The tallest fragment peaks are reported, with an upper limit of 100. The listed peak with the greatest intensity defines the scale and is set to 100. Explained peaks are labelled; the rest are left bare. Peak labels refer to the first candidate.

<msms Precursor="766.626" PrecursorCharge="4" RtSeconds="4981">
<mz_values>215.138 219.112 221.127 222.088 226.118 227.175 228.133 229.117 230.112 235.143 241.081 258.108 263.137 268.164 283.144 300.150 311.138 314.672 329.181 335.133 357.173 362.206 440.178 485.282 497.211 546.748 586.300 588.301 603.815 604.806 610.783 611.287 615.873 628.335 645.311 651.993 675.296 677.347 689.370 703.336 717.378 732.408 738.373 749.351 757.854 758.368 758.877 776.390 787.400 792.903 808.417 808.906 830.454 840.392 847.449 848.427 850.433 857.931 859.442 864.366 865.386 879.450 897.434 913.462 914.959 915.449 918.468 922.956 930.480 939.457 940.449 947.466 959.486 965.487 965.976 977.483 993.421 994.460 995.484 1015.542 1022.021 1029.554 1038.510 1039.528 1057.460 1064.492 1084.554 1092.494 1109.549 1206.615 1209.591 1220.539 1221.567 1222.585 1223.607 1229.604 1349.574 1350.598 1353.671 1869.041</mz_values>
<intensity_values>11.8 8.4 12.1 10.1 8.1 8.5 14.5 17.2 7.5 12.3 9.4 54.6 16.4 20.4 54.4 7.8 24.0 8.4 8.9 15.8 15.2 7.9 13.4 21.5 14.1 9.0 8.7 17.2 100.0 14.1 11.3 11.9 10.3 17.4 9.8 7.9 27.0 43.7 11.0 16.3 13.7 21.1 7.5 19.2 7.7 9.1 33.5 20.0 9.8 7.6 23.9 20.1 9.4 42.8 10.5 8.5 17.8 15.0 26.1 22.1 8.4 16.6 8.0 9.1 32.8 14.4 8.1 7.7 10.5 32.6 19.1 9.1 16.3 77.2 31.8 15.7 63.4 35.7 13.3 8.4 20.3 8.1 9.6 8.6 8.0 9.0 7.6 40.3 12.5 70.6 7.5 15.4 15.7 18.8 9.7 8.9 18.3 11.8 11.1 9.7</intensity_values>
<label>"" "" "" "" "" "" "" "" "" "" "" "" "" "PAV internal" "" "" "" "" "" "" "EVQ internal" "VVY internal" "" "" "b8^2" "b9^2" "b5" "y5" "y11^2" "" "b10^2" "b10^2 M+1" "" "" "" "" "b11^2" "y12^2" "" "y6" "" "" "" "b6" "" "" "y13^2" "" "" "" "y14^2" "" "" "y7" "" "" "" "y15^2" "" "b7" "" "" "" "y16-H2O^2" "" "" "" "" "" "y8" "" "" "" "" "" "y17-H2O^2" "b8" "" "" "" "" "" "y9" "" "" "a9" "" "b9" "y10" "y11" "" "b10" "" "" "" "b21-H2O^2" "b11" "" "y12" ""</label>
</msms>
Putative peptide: NSDRLYDEVQEVVYFPAVVHDNLGER - confident
Modified residues: none | Elemental formula: C135H203N37O45 | Share of listed intensity explained: 43% | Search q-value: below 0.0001 | Protein match: Secernin-3 (SCRN3, Q0VDG4) | Protein's organism: Homo sapiens | Observed mass: 3062.475 Da

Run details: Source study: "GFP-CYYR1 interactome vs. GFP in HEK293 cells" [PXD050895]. Derived from Homo sapiens. Digest: trypsin. For these measurements the instrument was Q Exactive HF-X and fragmentation was done by HCD.